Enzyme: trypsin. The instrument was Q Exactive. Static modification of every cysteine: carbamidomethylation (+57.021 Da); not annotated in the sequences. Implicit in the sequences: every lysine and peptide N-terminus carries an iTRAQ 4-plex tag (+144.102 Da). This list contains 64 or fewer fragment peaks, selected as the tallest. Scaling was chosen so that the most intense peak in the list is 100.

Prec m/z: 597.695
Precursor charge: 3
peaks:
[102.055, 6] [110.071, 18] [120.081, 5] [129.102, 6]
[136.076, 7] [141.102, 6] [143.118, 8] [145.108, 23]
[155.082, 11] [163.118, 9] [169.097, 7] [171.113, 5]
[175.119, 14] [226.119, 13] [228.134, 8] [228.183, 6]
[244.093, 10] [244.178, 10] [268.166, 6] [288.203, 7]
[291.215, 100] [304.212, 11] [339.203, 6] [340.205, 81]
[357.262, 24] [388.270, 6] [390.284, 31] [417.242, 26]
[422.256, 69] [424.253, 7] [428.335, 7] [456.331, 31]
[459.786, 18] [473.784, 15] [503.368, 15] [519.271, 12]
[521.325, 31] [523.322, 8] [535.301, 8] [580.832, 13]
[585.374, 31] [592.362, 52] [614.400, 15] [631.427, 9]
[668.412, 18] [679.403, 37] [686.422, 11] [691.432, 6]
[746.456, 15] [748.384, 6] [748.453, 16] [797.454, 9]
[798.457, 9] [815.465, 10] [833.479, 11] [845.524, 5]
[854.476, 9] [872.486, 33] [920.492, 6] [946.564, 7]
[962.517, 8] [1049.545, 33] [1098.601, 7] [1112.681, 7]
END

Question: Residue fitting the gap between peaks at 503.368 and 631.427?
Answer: It works out to 128.059, which fits glutamine (Q) (residue mass 128.059).

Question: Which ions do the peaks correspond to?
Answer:
- imm(F), 120.081
- tag ion, 145.108
- int PGL, 268.166
- y(1), 291.215
- b(3) 2+, 340.205
- y(2), 390.284
- b(5) 2+, 417.242
- b(6) 2+, 473.784
- y(3), 503.368
- b(7) 2+, 523.322
- b(8) 2+, 580.832
- y(4)-NH3, 614.400
- y(4), 631.427
- b(3), 679.403
- y(5), 746.456
- b(5)-H2O, 815.465
- b(5), 833.479
- y(6), 845.524
- b(6), 946.564
- y(9), 1112.681

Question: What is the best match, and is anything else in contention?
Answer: FKDPGLVDQLVK
Probability correct: 0.99

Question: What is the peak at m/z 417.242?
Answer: The identity of the m/z 417.242 peak is b(5) 2+: the first 5 residues (FKDPG), charge 2+.

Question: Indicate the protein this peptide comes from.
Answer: Serine--tRNA ligase, cytoplasmic (Sars1, P26638), residues 27 to 38.

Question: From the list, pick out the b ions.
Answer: b3, b5, b6, b7 and b8.